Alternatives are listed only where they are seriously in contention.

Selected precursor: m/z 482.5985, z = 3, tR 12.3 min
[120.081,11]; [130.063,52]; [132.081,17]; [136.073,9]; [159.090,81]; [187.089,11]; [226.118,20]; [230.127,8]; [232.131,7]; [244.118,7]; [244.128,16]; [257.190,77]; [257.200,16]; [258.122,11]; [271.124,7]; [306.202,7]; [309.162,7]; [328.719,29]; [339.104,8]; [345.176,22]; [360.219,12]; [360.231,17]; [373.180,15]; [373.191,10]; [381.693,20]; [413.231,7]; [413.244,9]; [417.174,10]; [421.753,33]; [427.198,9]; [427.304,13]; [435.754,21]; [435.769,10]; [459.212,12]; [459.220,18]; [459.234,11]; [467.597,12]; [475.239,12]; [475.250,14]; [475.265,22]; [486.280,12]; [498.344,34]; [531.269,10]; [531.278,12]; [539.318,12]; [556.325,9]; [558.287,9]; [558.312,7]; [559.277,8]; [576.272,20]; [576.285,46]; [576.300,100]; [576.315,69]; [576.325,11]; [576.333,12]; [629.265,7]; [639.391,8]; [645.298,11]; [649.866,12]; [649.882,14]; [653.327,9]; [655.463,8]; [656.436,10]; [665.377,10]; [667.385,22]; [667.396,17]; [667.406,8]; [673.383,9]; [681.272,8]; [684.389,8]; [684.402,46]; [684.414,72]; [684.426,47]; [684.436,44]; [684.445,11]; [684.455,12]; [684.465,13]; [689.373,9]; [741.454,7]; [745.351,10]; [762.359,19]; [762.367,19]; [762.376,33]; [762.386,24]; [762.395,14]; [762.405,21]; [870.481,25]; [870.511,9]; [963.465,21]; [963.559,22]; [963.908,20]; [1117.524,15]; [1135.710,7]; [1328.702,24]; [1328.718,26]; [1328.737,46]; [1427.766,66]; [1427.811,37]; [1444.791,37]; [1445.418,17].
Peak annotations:
ion	m/z
y2	232.131
y3	360.219
y4	475.250
y5	576.300
y6	762.376
y6^2	381.693
b2	257.200
b4	427.304
b5	498.344
b6	684.414
b7	870.511
b7^2	435.754
b8^2	486.280
b11	1328.718
y5-H2O	558.287
y5-NH3	559.277
y6-NH3	745.351
y6-NH3^2	373.180
b6-NH3	667.396
internal-TDK	345.176
internal-TDKN	459.220
immonium W	159.090
Sequence: KKGIAWWTDKNV
Reliability: 99%
Theoretical neutral mass: 1444.7827 Da | Explained intensity: 28% | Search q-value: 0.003 | Protein's organism: Homo sapiens | Measured neutral mass: 1444.774 Da

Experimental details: The sample material stems from Homo sapiens. The sample: run type: fraction series; strain: IHW09004; material: HLA-homozygous B lymphoblastoid cells; medium: RPMI with 15% fetal bovine serum and sodium pyruvate; extract: HLA-DQ-bound peptides (SPVL3 antibody affinity eluate); fraction: RP-HPLC fraction 21. Undigested sample; no protease applied. The spectra were recorded on TripleTOF 5600.